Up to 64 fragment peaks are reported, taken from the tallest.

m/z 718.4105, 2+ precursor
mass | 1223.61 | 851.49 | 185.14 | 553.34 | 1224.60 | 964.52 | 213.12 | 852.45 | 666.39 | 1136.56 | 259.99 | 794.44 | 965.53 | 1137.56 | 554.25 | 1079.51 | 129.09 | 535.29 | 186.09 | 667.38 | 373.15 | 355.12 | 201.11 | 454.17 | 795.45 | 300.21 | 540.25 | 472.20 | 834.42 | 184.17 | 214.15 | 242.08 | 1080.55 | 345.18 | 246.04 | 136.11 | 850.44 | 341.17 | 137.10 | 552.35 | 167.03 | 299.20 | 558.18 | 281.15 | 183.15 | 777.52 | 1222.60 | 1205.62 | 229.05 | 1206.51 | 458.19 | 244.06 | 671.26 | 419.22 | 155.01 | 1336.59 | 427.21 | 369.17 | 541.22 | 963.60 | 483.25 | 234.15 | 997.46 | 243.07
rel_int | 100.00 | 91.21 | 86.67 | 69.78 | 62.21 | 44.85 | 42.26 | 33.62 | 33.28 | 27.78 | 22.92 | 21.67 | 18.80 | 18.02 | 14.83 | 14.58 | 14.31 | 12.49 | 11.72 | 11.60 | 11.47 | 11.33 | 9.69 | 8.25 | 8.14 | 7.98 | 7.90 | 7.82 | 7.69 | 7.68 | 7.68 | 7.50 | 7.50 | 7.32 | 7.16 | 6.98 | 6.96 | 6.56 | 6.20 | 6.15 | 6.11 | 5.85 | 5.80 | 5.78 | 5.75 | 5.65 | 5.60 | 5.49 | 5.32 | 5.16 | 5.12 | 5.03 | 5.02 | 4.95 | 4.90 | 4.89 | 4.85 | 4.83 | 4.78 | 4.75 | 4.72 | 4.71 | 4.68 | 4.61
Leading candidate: VLSGDLGQLPTGIR[Label:13C(6)15N(4)] (prob. 0.99)
Mods: a heavy SILAC label on R14; Monoisotopic mass: 1434.8070 Da; Precursor error: -0.4 ppm; Share of listed intensity explained: 77%; Cleavages seen: 10 of 13; Protein match: Phosphoenolpyruvate carboxykinase [GTP], mitochondrial (PCK2, Q16822); Location: 32-45; Taxon: Homo sapiens
Peaks accounted for: 1223.61 -> y12+ | 851.49 -> y8+ | 185.14 -> a2+ or y1+ | 553.34 -> y5+ | 1224.60 -> y12+ isotope | 964.52 -> y9+ | 213.12 -> b2+ | 852.45 -> y8+ isotope | 666.39 -> y6+ | 1136.56 -> y11+ | 794.44 -> y7+ | 965.53 -> y9+ isotope | 1137.56 -> y11+ isotope | 554.25 -> y5+ isotope | 1079.51 -> y10+ | 535.29 -> y5-H2O+ | 667.38 -> y6+ isotope | 355.12 -> y3+ | 454.17 -> b5-H2O+ | 795.45 -> y7+ isotope | 300.21 -> b3+ | 540.25 -> y10++ | 472.20 -> b5+ | 834.42 -> y8-NH3+ | 1080.55 -> y10+ isotope | 167.03 -> y1-H2O+ | 281.15 -> y2-NH3+ | 1205.62 -> y12-H2O+ | 1336.59 -> y13+ | 963.60 -> b10-NH3+

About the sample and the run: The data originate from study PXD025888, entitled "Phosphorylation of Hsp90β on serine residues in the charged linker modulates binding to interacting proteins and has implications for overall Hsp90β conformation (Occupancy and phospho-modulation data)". The sample is from Homo sapiens. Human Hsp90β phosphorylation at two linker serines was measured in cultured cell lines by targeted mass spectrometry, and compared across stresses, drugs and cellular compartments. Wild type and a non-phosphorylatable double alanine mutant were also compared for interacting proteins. Analysis was carried out on Orbitrap Fusion. Fragment masses are of low resolution, good to about 0.5 m/z.